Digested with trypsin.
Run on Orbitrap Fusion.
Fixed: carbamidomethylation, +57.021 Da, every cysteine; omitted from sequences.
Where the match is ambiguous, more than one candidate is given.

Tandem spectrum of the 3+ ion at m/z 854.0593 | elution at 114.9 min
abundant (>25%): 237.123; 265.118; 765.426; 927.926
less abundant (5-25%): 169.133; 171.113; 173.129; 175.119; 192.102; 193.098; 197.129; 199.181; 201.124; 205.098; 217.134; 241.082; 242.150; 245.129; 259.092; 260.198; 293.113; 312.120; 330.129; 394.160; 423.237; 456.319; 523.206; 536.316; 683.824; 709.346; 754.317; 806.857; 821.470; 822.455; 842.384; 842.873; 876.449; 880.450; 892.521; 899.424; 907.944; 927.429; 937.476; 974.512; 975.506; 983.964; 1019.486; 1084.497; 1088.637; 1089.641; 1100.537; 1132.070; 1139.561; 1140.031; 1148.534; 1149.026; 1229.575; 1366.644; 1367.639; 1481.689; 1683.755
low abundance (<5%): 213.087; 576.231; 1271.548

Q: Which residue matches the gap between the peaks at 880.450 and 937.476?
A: Subtraction gives 57.026, which matches the residue mass of glycine (G) (57.021).

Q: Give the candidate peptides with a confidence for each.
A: TYEEALGLAMDHEYGN(deam)GTAIFTR
Probability: 0.99

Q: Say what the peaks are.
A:
175.12 y1+
423.24 y3+
536.32 y4+
765.43 y7+
880.45 y8+
937.48 y9+
1100.54 y10+
1229.58 y11+
1366.64 y12+
683.82 y12++
1481.69 y13+
806.86 y14++
1683.76 y15+
842.38 y15++
927.43 y17++
983.96 y18++
1019.49 y19++
1148.53 y21++
265.12 b2+
394.16 b3+
523.21 b4+
1140.03 y21-NH3++
576.23 b5-H2O+
237.12 a2+
171.11 internal LG
241.08 internal EE-H2O
242.15 internal ALG
259.09 internal EE
293.11 internal YE
312.12 internal EEA-H2O
330.13 internal EEA
927.93 y17++ 13C
1149.03 y21++ 13C
1367.64 y12+ 13C

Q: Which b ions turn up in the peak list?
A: b2, b3 and b4.

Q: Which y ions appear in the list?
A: y1, y3, y4, y7, y8, y9, y10, y11, y12, y13, y14, y15, y17, y18, y19 and y21.

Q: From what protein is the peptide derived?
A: methylmalonate-semialdehyde dehydrogenase (CoA acylating) (mmsA, Q5LRC6, Ruegeria pomeroyi), residues 397 to 419.

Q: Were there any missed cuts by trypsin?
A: The peptide contains none.